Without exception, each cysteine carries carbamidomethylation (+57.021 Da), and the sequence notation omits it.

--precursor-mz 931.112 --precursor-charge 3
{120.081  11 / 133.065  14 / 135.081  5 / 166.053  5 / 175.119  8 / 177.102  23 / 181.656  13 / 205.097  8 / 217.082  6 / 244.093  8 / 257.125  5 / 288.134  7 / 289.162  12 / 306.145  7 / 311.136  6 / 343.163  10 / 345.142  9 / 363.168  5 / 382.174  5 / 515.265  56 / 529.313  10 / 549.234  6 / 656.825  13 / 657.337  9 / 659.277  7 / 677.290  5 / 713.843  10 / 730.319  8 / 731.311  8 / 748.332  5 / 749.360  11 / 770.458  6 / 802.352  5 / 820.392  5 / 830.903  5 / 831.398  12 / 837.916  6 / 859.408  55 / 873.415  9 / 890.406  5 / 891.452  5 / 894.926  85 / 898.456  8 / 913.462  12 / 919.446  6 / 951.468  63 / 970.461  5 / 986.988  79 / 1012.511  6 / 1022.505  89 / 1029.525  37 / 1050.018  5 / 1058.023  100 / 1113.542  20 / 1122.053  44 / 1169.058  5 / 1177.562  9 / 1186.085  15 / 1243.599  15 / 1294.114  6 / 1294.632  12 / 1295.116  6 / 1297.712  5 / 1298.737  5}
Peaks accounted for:
y1	175.119
y3	289.162
y5	515.265
y9	1029.525
y12 2+	656.825
y13 2+	713.843
y14 2+	749.360
y15 2+	830.903
y16 2+	859.408
y17 2+	894.926
y18 2+	951.468
y19 2+	986.988
y20 2+	1022.505
y21 2+	1058.023
y22 2+	1122.053
y23 2+	1186.085
y24 2+	1243.599
y25 2+	1294.114
b2	205.097
b3	306.145
b5	549.234
b6	677.290
b7	748.332
b9	890.406
y8-NH3	898.456
y23-NH3 2+	1177.562
b3-H2O	288.134
b6-H2O	659.277
b7-H2O	730.319
b12-H2O	1113.542
a2	177.102
internal-TD	217.082
internal-DQ	244.093
internal-QQ	257.125
internal-TDQ	345.142
internal-AGYA	363.168
immonium F	120.081
Top candidate: GFTDQQAAAIAGYANPADNPFRPEGGR
Match confidence: secure
Modified residues: none | Calculated mass: 2790.3110 Da | Intensity explained: 81% | Bond coverage: 18 of 26 | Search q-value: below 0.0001 | Residues whose order the peaks leave open: G1-F2, P16-D18, N19-R22, P23-E24

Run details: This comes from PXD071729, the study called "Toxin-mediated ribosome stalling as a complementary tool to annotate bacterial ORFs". Biological source: Mycobacterium tuberculosis H37Rv. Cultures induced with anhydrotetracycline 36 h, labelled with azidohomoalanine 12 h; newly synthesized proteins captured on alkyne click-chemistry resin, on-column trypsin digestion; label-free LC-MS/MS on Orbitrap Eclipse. The protease used was trypsin. The mass spectrometer was Orbitrap Eclipse.